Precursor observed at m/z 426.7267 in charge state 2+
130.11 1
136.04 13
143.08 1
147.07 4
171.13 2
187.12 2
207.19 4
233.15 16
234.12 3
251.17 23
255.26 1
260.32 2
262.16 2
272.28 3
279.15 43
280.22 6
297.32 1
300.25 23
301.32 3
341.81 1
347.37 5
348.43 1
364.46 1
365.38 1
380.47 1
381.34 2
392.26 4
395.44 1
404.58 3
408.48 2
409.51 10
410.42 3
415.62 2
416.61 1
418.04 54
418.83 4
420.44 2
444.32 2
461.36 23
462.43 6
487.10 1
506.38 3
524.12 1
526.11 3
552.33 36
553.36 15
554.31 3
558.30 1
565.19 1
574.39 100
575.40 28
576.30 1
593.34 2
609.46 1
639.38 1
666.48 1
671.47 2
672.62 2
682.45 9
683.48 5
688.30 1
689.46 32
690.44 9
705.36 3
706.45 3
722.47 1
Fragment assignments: 147.07 [y1], 347.37 [y3], 461.36 [y4], 574.39 [y5], 689.46 [y6], 279.15 [b2], 392.26 [b3], 506.38 [b4], 593.34 [b5], 706.45 [b6], 251.17 [a2], 418.04 [p-H2O++], 462.43 [y4 13C], 575.40 [y5 13C], 690.44 [y6 13C]
Putative peptide: YDINSIK [very strong, 99%]
Mods: none
Formula: C38H61N9O13
Calculated mass: 851.4389 Da
Precursor mass error: -0.0 ppm
Matched intensity: 62%
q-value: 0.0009
Stretches of unproven order: none

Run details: The study's record names Bathymodiolus thermophilus and Bathymodiolus azoricus. Experimental condition: material: gill tissue. Enzymatic digestion was performed using trypsin. Fragment tolerance: 0.5 m/z.